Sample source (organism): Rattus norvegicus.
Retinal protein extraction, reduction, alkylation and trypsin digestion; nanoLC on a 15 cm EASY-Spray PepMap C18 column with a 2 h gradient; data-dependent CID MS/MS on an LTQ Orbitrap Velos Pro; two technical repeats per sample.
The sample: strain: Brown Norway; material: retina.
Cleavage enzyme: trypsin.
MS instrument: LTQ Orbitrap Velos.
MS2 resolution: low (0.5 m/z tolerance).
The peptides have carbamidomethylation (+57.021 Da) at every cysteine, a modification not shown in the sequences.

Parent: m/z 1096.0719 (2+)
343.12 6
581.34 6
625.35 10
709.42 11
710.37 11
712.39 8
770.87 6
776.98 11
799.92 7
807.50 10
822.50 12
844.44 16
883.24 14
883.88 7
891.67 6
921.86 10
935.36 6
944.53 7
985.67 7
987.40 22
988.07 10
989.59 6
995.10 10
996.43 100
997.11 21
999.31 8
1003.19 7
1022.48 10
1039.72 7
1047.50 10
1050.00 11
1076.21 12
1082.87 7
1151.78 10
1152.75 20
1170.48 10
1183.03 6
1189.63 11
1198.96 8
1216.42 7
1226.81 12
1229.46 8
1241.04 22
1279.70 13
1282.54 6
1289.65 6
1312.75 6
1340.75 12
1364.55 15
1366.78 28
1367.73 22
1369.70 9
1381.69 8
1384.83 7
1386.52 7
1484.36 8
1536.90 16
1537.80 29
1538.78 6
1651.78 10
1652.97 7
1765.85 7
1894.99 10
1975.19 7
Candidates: {"SLPEIDGLSKETVLSSWMAK": 0.99}
Molecular formula: C97H159N23O32S; Calculated mass: 2190.1242 Da; Mass error: +2.3 ppm; Share of listed intensity explained: 39%; Bond coverage: 9 of 19; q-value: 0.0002; From protein: Calcium-dependent secretion activator 1 (Cadps, Q62717); Location: 219-238; Protein's organism: Rattus norvegicus; Measured neutral mass: 2190.129 Da
Peak labels:
- y6, 709.42
- y7, 822.50
- y11, 1279.70
- y12, 1366.78
- y14, 1536.90
- y15, 1651.78
- y16++, 883.24
- y18++, 996.43
- b7, 712.39
- b13, 1369.70
- b8-H2O, 807.50
- b11-NH3, 1152.75
- y9 or b10-H2O, 1022.48
- y10 or b11-H2O, 1151.78
- y12 M+1, 1367.73
- y15 M+1, 1652.97